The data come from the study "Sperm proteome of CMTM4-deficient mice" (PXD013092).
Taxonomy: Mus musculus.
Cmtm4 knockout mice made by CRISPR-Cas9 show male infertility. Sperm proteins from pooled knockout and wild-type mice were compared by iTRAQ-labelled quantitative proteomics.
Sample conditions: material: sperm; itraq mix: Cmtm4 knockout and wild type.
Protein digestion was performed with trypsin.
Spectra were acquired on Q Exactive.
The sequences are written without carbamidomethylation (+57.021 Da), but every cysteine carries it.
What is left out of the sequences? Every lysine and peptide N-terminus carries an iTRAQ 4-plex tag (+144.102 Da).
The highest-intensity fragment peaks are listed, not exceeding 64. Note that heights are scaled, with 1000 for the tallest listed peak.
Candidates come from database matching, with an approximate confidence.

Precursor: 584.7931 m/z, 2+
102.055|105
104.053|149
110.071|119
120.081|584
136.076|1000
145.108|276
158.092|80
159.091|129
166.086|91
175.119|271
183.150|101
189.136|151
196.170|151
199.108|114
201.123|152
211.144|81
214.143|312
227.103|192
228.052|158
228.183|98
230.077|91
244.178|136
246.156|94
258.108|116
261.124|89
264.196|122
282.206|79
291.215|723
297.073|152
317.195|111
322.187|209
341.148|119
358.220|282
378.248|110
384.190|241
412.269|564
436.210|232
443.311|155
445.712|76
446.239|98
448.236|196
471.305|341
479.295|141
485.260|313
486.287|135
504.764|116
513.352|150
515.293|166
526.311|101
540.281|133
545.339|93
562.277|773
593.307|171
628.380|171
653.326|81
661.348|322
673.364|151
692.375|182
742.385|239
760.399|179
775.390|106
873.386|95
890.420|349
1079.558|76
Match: TAMNVNDLF (confident)
PTMs: only the fixed ones
Calculated monoisotopic mass: 1167.5716 Da
Error: +0.0 ppm
Intensity explained: 24%
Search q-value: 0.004
Protein: Ras-related protein Rab-5B (Rab5b, P61021)
Location: 166-174
Taxon: Mus musculus
Specificity: one end was not made by the enzyme
Order not shown by the fragments: none
Labelled peaks: {"104.053": "M immonium", "120.081": "F immonium", "145.108": "tag ion", "166.086": "y1", "246.156": "b1", "317.195": "b2", "448.236": "b3", "562.277": "b4", "661.348": "b5", "775.390": "b6", "873.386": "b7-17", "890.420": "b7"}